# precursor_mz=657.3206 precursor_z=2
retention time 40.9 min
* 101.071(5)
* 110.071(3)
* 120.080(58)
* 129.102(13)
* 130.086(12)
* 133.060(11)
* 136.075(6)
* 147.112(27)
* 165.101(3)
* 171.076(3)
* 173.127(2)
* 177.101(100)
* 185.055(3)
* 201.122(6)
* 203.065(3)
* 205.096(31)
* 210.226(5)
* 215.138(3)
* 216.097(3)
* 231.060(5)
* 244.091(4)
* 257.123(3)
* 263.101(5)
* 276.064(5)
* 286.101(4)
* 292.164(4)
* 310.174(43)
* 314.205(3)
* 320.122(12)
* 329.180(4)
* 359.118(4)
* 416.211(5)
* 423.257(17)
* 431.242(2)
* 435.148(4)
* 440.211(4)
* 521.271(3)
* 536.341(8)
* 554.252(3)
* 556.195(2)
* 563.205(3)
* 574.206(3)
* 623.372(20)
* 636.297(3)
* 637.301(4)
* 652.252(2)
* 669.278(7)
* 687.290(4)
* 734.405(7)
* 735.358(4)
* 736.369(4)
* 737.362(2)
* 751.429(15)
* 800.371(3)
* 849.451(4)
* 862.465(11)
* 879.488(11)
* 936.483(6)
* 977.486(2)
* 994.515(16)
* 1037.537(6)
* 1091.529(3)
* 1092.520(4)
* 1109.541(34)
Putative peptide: GFDDQQSLIYK (high, 99%)
Modifications: none; Precursor mass error: -2.5 ppm; Share of listed intensity explained: 82%; Bond coverage: 9 of 10; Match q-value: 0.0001; Neutral mass: 1312.627 Da; Peptide ends: one end was not made by the enzyme
Peak assignments:
y1+	147.112
y2+	310.174
y3+	423.257
y4+	536.341
y5+	623.372
y6+	751.429
y7+	879.488
y8+	994.515
y9+	1109.541
b2+	205.096
b3+	320.122
b4+	435.148
b5+	563.205
y1-H2O+	129.102
y1-NH3+	130.086
y2-H2O+	292.164
y6-NH3+	734.405
y7-NH3+	862.465
y7-H2O++	431.242
y8-NH3+	977.486
y9-H2O+	1091.529
y9-NH3+	1092.520
a2+	177.101
int SL-CO	173.127
int SL	201.122
int DD-CO	203.065
int QS	216.097
int DD	231.060
int DQ	244.091
int QQ	257.123
int FD	263.101
int SLI	314.205
int QSL	329.180
int DDQ	359.118
immonium Q	101.071
immonium F	120.080
immonium Y	136.075

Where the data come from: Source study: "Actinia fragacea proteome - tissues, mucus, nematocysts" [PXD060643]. Species of origin: Actinia fragacea. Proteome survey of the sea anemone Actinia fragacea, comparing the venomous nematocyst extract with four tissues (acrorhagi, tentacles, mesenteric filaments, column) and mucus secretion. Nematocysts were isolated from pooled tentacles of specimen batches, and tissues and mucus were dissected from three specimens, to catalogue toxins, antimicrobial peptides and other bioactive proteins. The digest was prepared with trypsin. MS2 spectra: HCD, acquired on Q Exactive HF.